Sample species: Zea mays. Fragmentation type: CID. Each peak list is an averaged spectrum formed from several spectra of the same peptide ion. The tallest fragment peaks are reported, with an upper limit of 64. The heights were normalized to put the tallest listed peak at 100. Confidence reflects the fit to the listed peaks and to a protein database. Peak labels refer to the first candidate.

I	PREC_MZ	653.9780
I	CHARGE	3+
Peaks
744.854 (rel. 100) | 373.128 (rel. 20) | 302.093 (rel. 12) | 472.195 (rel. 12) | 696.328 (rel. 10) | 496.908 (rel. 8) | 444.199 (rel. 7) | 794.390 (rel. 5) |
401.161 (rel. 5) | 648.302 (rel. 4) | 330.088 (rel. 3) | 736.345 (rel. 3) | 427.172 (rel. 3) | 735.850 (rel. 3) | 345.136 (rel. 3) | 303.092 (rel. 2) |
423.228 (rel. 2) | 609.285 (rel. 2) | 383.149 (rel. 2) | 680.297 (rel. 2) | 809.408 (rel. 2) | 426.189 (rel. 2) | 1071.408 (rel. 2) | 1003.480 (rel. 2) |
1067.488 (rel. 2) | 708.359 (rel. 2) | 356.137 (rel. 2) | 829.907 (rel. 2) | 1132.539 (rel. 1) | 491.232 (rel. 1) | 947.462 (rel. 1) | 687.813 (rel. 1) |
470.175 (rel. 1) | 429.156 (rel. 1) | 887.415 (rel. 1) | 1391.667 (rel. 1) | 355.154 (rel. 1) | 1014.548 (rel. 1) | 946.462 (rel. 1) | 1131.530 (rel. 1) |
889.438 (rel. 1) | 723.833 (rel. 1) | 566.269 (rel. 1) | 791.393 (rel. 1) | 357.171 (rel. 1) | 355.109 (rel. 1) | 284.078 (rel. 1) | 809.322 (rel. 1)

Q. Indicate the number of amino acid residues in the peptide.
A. It has 18 residues.

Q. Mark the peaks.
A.
m/z 284.078: b3-H2O
m/z 302.093: b3
m/z 303.092: b3 isotope
m/z 345.136: a4
m/z 373.128: b4
m/z 401.161: int DDAV
m/z 423.228: y3
m/z 444.199: a5
m/z 472.195: b5
m/z 566.269: y10++
m/z 609.285: y5
m/z 648.302: prec-NH3+++
m/z 680.297: int PPYQGH
m/z 687.813: y12-NH3++
m/z 696.328: y12++
m/z 708.359: y6
m/z 735.850: y13-H2O++
m/z 736.345: y13-NH3++
m/z 744.854: y13++
m/z 791.393: y7-H2O
m/z 794.390: y14++
m/z 809.408: y7
m/z 829.907: y15++
m/z 887.415: y16++
m/z 946.462: y8
m/z 947.462: y8 isotope
m/z 1003.480: y9
m/z 1131.530: y10
m/z 1132.539: y10 isotope
m/z 1391.667: y12

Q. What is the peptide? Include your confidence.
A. ADDAVPPYQGHTVADFTR (secure)

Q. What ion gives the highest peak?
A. The annotation at m/z 744.854 is y13++, which stands for the last 13 residues (PPYQGHTVADFTR), charge 2+.

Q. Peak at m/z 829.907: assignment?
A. The ion y15++ accounts for m/z 829.907: the last 15 residues (AVPPYQGHTVADFTR), charge 2+.

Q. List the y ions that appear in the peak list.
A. y3, y5, y6, y7, y8, y9, y10, y12, y13, y14, y15 and y16.